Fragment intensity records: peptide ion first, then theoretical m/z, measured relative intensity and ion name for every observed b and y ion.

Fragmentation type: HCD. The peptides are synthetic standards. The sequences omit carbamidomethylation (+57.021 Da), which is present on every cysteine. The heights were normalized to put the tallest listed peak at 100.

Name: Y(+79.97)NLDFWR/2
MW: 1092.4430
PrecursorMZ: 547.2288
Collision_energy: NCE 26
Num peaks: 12
175.119 30 y1
358.080 87 b2
361.198 45 y2
425.714 1 y6²⁺
471.164 23 b3
508.267 66 y3
586.191 8 b4
623.294 100 y4
733.259 3 b5
736.378 86 y5
850.421 16 y6
919.339 2 b6

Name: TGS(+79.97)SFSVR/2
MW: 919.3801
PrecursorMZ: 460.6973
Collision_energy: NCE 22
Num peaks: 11
159.076 99 b2
175.119 40 y1
254.648 8 y4²⁺
274.187 25 y2
326.075 22 b3
361.219 80 y3
508.288 100 y4
560.175 5 b5
595.320 99 y5
762.318 85 y6
819.340 50 y7

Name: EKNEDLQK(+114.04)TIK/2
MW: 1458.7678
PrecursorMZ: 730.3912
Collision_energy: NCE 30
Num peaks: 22
147.113 30 y1
258.145 12 b2
260.197 15 y2
361.245 26 y3
372.188 20 b3
501.230 7 b4
600.796 4 b9²⁺
601.822 8 y9²⁺
603.382 30 y4
616.257 17 b5
657.338 12 b10²⁺
665.870 45 y10²⁺
729.341 7 b6
731.441 31 y5
844.525 51 y6
857.400 6 b7
959.552 54 y7
1088.595 47 y8
1099.538 5 b8
1200.585 6 b9
1202.638 100 y9
1313.670 6 b10

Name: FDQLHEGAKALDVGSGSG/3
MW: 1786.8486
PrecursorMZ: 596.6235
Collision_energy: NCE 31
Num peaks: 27
163.071 100 y2
220.093 24 y3
263.103 26 b2
307.125 6 y4
364.146 6 y5
385.677 2 b6²⁺
391.161 28 b3
463.215 2 y6
504.245 8 b4
513.754 7 b9²⁺
549.272 14 b10²⁺
605.814 14 b11²⁺
641.304 16 b5
663.328 36 b12²⁺
699.355 9 y15²⁺
712.862 17 b13²⁺
741.373 17 b14²⁺
763.384 5 y16²⁺
770.347 12 b6
784.889 8 b15²⁺
813.400 15 b16²⁺
827.368 4 b7
898.405 17 b8
1026.500 4 b9
1097.537 2 b10
1210.621 3 b11
1325.648 2 b12